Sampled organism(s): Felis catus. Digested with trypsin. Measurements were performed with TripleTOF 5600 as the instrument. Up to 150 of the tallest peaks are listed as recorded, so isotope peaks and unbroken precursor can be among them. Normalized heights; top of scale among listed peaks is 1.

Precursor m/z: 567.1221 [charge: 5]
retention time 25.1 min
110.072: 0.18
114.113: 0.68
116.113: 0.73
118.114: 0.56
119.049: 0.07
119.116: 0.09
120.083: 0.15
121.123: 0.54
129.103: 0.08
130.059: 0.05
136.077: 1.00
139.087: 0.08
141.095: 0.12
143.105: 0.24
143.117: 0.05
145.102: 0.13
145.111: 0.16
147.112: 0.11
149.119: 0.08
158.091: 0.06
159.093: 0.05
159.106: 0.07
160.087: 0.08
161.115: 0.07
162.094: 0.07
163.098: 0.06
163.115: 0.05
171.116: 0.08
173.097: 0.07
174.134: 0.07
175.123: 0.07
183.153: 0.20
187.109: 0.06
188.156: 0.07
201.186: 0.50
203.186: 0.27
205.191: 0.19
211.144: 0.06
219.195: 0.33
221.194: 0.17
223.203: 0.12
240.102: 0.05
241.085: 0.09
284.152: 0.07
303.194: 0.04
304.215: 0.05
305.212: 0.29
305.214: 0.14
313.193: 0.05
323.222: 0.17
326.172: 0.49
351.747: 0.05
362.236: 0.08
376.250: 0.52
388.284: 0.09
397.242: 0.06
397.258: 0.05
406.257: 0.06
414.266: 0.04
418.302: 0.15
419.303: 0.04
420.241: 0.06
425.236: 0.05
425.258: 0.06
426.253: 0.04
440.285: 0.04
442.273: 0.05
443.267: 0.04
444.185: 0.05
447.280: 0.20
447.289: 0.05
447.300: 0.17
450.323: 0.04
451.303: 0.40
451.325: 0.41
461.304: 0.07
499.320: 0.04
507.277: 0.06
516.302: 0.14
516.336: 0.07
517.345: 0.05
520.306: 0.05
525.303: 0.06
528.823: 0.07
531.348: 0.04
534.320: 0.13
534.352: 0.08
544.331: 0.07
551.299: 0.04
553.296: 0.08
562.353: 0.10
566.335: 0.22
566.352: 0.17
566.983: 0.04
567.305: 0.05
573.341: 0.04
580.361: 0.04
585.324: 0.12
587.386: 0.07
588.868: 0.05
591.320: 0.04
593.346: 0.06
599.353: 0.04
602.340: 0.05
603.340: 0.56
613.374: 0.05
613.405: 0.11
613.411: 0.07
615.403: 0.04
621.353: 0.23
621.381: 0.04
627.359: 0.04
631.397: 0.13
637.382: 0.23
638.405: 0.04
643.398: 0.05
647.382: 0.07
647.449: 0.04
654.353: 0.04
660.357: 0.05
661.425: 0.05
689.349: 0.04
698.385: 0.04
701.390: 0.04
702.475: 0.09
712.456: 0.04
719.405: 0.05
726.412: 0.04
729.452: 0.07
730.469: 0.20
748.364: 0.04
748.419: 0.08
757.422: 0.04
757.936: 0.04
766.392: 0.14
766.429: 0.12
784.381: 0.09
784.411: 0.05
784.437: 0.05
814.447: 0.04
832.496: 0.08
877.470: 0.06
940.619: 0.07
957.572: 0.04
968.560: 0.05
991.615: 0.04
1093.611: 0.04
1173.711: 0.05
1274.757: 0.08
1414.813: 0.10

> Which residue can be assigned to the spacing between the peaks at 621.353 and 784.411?
Peak-to-peak difference 163.058; matches tyrosine (Y), residue mass 163.063.

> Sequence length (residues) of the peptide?
It has 18 residues.

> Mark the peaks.
451.325 → y1 +K(+304.21)
637.382 → y3 +AD
766.429 → y4 +E
376.250 → b1 +(+304.21)-A
447.289 → b2 +A
534.320 → b3 +S
621.353 → b4 +S
784.411 → b5 +Y
1414.813 → b8 +PTK(+304.21)
748.419 → y4-H2O
877.470 → y5-NH3
602.340 → y8-H2O++
516.302 → b3-H2O
603.340 → b4-H2O
766.392 → b5-H2O
326.172 → int(PLD)
553.296 → int(PLDVQ)
940.619 → int(PTK(+304.21)VPL)
136.077 → immonium Y
305.214 → whole tag
114.113 → reporter ion
116.113 → reporter ion
118.114 → reporter ion
119.116 → reporter ion

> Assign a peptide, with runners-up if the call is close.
{"(+304.21)-AASSYPTK(+304.21)VPLDVQEADK(+304.21)": "near certain"}

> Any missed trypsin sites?
1; cleavage was missed after K8.

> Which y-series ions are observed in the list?
y1, y3 and y4.

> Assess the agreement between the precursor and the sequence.
The calculated m/z is 567.1242, so the error is -3.6 ppm.